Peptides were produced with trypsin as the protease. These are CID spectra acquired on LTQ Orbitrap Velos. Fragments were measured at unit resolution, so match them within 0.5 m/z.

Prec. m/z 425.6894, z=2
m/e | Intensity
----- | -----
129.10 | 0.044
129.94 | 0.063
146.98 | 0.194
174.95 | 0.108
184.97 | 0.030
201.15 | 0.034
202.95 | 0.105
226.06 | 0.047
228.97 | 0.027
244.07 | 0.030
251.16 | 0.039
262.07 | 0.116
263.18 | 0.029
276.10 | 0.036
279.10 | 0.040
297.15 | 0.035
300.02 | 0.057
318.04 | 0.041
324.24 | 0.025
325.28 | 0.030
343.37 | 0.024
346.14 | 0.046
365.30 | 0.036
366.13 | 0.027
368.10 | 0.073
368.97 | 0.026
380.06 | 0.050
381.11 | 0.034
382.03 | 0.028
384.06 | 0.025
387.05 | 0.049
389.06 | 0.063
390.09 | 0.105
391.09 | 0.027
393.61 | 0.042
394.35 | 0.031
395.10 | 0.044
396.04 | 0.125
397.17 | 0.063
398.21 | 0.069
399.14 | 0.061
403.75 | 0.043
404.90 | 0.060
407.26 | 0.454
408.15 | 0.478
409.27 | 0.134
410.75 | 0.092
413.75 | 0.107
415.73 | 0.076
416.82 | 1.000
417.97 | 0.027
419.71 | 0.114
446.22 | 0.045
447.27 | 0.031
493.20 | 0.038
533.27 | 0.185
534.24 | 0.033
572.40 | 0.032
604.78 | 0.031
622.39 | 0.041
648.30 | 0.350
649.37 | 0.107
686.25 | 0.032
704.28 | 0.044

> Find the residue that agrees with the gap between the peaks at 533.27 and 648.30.
The match is aspartate (D): gap 115.03, residue mass 115.03.

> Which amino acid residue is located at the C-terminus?
Lysine, written K.

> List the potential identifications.
DSDSGLEK (prob. 99%)

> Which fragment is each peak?
* 416.82 = precursor-H2O++
* 648.30 = y6
* 146.98 = y1
* 533.27 = y5
* 174.95 = a2
* 649.37 = y6 iso1
* 202.95 = b2
* 389.06 = y3
* 404.90 = b4
* 300.02 = b3-H2O
* 387.05 = b4-H2O
* 446.22 = y4
* 704.28 = b7
* 318.04 = b3
* 276.10 = y2
* 534.24 = y5 iso1
* 686.25 = b7-H2O
* 184.97 = b2-H2O

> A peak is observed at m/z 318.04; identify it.
The peak at m/z 318.04 belongs to b3, i.e. the first 3 residues (DSD), charge 1+.

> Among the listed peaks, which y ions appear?
y1, y2, y3, y4, y5 and y6.

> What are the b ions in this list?
b2, b3, b4 and b7.